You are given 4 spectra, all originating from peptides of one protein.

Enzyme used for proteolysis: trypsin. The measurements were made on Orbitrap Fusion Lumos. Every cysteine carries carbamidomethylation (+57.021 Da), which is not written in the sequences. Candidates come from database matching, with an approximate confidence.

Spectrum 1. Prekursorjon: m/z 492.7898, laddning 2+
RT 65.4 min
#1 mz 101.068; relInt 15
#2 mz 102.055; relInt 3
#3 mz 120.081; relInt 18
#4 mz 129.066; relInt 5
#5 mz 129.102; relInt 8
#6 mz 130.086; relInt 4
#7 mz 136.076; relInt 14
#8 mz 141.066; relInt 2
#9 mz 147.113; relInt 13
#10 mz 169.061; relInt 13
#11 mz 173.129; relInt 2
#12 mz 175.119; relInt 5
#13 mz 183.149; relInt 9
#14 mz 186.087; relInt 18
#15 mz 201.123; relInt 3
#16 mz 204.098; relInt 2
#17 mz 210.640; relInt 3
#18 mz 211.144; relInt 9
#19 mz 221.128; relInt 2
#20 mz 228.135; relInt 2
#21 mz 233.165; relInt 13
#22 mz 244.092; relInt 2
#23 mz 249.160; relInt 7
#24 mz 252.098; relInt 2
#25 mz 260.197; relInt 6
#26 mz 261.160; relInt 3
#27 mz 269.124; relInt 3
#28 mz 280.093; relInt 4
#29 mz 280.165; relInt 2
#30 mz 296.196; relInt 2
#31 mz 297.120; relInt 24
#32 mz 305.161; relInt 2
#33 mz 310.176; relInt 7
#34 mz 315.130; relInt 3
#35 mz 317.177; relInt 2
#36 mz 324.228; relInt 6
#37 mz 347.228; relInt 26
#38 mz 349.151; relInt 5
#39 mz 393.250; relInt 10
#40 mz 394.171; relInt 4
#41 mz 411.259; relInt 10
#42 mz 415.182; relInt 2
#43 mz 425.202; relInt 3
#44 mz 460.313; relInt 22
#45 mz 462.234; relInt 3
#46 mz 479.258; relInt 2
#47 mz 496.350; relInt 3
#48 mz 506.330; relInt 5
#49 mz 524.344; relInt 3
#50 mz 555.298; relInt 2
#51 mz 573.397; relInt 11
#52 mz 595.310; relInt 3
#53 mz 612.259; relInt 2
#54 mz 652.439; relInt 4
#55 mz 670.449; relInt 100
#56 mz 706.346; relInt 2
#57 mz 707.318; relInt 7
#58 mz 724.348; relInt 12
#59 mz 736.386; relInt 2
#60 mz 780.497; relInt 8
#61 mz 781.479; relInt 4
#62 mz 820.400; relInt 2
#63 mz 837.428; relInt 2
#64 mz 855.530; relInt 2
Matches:
  EGQPLLSLK, probability 0.99
Matched peaks:
- a1, 102.055
- y1-H2O, 129.102
- y1-NH3, 130.086
- y1, 147.113
- b2-H2O, 169.061
- int. LS-CO, 173.129
- int. PL-CO, 183.149
- int. GQ, 186.087
- int. LS, 201.123
- int. PL, 211.144
- y2, 260.197
- b3-H2O, 297.120
- b3, 315.130
- int. PLL, 324.228
- y3, 347.228
- b4-H2O, 394.171
- int. PLLS, 411.259
- y4, 460.313
- int. PLLSL, 524.344
- y5, 573.397
- y6-H2O, 652.439
- y6, 670.449
- y7-H2O, 780.497
- y7-NH3, 781.479
- y8, 855.530

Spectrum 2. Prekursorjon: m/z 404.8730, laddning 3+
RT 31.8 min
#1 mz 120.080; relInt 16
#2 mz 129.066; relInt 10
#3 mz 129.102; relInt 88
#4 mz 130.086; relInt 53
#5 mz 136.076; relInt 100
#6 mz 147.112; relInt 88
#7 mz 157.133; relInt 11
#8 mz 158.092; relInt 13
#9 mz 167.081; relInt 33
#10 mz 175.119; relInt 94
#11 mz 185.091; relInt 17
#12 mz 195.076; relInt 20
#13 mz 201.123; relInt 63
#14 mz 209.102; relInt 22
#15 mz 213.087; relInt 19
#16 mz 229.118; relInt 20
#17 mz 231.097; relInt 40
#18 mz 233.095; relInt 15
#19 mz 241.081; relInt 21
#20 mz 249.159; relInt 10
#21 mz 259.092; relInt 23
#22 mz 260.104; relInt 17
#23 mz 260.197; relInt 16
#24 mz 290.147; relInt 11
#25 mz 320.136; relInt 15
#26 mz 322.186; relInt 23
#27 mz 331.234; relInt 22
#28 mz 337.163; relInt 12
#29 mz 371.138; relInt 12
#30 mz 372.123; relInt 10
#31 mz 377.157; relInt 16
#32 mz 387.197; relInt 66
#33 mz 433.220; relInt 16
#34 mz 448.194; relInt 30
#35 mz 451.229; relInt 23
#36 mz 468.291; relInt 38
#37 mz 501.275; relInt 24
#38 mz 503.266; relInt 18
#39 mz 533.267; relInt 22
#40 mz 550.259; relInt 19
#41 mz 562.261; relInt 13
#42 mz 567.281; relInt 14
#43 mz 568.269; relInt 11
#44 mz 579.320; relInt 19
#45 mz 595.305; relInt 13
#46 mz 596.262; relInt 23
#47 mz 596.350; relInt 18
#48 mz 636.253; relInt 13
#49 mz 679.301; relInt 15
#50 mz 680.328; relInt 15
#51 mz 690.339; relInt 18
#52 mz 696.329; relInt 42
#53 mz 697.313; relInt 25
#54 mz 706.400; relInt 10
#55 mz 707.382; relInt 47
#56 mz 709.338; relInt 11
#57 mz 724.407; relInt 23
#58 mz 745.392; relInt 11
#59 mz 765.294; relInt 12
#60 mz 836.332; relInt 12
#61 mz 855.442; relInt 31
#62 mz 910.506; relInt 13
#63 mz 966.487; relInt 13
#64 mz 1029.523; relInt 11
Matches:
  VEEMQQHAIK, probability 0.99
Matched peaks:
- y1-H2O, 129.102
- y1-NH3, 130.086
- y1, 147.112
- a2, 201.123
- b2, 229.118
- y2, 260.197
- int. HAI, 322.186
- y3, 331.234
- int. QHA, 337.163
- y4, 468.291
- y5-NH3, 579.320
- y5, 596.350
- y6-NH3, 707.382
- y6, 724.407
- y7, 855.442
- y8-H2O, 966.487

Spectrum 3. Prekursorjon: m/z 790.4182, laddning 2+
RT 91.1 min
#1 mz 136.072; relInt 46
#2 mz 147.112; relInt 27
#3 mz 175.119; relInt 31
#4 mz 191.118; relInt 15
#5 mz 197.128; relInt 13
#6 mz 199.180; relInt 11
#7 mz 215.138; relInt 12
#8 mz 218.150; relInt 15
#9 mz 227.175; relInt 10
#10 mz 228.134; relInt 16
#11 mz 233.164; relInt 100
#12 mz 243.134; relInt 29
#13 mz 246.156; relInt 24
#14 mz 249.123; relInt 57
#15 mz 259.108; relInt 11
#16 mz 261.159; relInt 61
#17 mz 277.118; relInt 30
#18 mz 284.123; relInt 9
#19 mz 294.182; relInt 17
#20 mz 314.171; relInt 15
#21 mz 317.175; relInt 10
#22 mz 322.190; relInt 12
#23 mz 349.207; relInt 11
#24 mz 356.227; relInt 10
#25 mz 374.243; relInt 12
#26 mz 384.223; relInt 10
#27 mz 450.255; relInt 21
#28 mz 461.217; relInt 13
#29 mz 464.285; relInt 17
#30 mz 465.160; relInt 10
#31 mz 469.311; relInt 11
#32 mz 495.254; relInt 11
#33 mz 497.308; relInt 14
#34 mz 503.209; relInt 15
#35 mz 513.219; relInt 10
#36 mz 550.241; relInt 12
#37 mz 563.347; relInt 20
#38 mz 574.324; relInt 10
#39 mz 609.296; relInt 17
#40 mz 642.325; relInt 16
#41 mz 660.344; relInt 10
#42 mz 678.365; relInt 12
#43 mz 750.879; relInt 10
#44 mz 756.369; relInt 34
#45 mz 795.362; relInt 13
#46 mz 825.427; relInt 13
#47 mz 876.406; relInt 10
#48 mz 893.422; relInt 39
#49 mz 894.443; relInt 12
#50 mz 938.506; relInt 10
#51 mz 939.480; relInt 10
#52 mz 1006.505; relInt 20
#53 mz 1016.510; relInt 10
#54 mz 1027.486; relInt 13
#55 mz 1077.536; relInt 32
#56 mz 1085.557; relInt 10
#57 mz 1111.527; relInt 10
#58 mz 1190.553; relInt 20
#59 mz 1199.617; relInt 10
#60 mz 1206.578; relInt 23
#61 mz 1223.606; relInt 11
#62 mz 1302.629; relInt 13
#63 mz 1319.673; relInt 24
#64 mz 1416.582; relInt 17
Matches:
  FLLEALHNFNYAK, probability 0.99
Matched peaks:
- y1, 147.112
- int. LL-CO, 199.180
- int. LE-CO, 215.138
- y2, 218.150
- int. LL, 227.175
- a2, 233.164
- int. LE, 243.134
- b2, 261.159
- int. LEA, 314.171
- b3-H2O, 356.227
- b3, 374.243
- y4, 495.254
- int. HNFN, 513.219
- b5, 574.324
- y5, 642.325
- y11^2, 660.344
- y6, 756.369
- y7-NH3, 876.406
- y7, 893.422
- b8, 938.506
- y8, 1006.505
- y9, 1077.536
- b9, 1085.557
- b10, 1199.617
- y10, 1206.578
- y11-NH3, 1302.629
- y11, 1319.673
Likely also present: EFIYDSFDITTTK, 2+, precursor 790.38. Ions: b2 277.118, y3 349.207, y4 450.255, y6 678.365, y7 825.427, y9 1027.486, y10 1190.553

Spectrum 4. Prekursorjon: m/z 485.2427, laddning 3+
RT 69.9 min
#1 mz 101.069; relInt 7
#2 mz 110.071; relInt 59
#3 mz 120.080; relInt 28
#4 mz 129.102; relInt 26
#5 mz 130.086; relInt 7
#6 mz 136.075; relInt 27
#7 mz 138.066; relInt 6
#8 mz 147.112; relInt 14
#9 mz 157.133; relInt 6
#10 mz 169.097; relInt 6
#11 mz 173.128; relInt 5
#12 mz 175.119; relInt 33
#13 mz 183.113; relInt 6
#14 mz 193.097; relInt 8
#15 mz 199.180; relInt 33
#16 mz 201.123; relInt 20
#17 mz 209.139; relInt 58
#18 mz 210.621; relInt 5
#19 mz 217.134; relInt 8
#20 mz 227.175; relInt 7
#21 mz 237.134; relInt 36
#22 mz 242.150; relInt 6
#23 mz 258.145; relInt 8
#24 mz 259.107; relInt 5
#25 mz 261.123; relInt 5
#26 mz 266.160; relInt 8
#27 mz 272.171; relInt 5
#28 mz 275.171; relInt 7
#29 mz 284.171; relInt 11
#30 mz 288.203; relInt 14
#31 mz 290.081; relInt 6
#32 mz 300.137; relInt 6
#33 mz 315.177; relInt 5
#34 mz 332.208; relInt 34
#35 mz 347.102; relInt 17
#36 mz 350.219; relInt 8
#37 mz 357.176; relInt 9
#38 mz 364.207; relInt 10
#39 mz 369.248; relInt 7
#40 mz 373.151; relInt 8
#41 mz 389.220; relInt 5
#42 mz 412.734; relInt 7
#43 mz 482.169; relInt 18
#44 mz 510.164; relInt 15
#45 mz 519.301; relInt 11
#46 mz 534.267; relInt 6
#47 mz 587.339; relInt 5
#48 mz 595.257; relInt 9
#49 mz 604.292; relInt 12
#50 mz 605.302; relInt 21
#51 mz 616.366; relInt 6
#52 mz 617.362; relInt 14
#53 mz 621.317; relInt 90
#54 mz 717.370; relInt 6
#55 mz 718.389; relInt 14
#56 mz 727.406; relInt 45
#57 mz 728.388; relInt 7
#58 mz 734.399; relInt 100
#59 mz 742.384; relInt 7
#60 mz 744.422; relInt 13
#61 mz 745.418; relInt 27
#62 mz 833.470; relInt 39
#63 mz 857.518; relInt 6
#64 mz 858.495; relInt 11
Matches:
  CEGYILLASYHK, probability 0.99
Matched peaks:
- imm H, 110.071
- y1-H2O, 129.102
- y1-NH3, 130.086
- imm Y, 136.075
- y1, 147.112
- y2-H2O, 266.160
- y2, 284.171
- b2, 290.081
- b3, 347.102
- a4, 482.169
- b4, 510.164
- y4, 534.267
- y5, 605.302
- y6, 718.389
Likely also present: HVIPAMFR, 2+, precursor 485.77. Ions: y1 175.119, b2 237.134, b3 350.219, y5 621.317, y6 734.399, y7 833.470

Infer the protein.
Tetratricopeptide repeat protein 29 (g.19467, A0A1B6EWT9, Cuerna arida).

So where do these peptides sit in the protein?
EGQPLLSLK (74-82), FLLEALHNFNYAK (223-235), CEGYILLASYHK (351-362), VEEMQQHAIK (407-416).

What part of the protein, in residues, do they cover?
In residues: 44 of 578, or 8%.